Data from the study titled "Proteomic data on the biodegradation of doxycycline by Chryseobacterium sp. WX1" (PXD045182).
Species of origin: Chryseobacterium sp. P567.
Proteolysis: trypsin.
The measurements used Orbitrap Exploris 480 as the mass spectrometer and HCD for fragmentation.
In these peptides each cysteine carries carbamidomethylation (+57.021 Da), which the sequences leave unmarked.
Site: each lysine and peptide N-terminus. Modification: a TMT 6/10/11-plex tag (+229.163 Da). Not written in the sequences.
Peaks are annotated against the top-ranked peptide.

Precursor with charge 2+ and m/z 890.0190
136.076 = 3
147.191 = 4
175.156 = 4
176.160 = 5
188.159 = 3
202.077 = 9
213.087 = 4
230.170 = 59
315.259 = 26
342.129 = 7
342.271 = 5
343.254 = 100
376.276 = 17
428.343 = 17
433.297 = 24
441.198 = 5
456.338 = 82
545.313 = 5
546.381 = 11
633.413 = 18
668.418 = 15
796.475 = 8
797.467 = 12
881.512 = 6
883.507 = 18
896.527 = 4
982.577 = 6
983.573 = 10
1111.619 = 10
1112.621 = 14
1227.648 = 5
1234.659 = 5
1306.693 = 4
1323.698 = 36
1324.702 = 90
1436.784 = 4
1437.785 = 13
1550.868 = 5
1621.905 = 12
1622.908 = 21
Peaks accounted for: y1 +K at 376.276; y2 +G at 433.297; y3 +L at 546.381; y4 +S at 633.413; y5 +Y at 796.475; y6 +S at 883.507; y7 +V at 982.577; y8 +E at 1111.619; y10 +PD at 1323.698; y11 +I at 1436.784; b1 +L at 343.254; b2 +I at 456.338; b4 +PD at 668.418; b5 +E at 797.467; b6 +V at 896.527; a1 at 315.259; a2 at 428.343; precursor-NH3(2+) at 881.512; internal-PD at 213.087; internal-PDE at 342.129; internal-PDEV at 441.198; immonium Y at 136.076; whole tag at 230.170
Peptide candidates:
- LIPDEVSYSLGK, probability 0.99
Error: +0.2 ppm
Neutral mass: 1778.023 Da
Stretches of unproven order: P3-D4